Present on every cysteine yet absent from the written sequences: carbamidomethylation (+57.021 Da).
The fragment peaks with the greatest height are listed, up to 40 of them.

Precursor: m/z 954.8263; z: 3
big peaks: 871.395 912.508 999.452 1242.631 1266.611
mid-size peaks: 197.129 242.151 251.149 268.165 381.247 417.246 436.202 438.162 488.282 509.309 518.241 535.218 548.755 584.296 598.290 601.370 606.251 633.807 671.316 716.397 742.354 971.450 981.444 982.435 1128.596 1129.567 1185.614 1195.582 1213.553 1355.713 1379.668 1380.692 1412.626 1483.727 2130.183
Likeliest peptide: HLDFSAAEQPVALQLGGSEPVDLAQAAK
Estimated confidence: almost certain
PTMs: none; Theoretical neutral mass: 2861.4559 Da; Error: +0.4 ppm; Share of listed intensity explained: 81%; Bond coverage: 17 of 27; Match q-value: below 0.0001; Organism: Cupriavidus metallidurans; Precursor neutral mass: 2861.457 Da
Explained peaks: 999.452 b9; 1242.631 y13; 912.508 y9; 1266.611 b12; 871.395 b8; 742.354 b7; 268.165 internal-PVA; 671.316 b6; 197.129 internal-PV; 548.755 b10^2; 1355.713 y14; 1185.614 y12; 716.397 y7; 436.202 b8^2; 1195.582 b11; 633.807 b12^2; 488.282 y5; 417.246 y4; 601.370 y6; 242.151 internal-LQ; 598.290 b11^2; 584.296 y12-H2O^2; 251.149 b2; 381.247 internal-PVAL; 1128.596 y11; 981.444 b9-H2O; 509.309 internal-PVALQ; 982.435 b9-NH3

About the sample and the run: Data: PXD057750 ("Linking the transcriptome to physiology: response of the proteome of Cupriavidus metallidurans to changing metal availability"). The origin of the sample is Cupriavidus metallidurans CH34. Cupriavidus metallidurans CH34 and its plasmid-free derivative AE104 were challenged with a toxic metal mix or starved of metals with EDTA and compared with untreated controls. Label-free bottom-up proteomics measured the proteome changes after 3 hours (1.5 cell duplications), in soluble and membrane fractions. Sample details: medium: Tris-buffered mineral salt medium with sodium gluconate. The peptides come from proteins digested with trypsin. These are HCD spectra acquired on Orbitrap Exploris 480.